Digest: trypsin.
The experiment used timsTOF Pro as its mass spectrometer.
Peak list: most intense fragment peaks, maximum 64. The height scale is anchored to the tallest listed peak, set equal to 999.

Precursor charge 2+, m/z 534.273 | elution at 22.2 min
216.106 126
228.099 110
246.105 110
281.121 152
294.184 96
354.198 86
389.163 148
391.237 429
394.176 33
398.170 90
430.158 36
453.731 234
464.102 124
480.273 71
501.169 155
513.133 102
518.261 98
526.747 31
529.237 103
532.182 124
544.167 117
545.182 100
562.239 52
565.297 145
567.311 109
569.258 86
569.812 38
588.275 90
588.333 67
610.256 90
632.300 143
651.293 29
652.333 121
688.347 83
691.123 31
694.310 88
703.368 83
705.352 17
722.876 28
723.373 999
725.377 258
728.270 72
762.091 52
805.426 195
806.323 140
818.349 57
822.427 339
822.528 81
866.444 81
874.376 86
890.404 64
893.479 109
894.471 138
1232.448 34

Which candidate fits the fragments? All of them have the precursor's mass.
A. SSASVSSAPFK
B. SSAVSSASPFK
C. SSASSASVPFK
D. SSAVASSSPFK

Choice D, SSAVASSSPFK. Matched b and y ions per candidate: 5 for A, 6 for B, 5 for C and 8 for D.

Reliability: 99%
Explained peaks:
y7: 723.373
y3: 391.237
y8: 822.427
y8-NH3: 805.426
y5: 565.297
y6: 652.333
b3-H2O: 228.099
b3: 246.105
y9: 893.479
y2: 294.184
y7-H2O: 705.352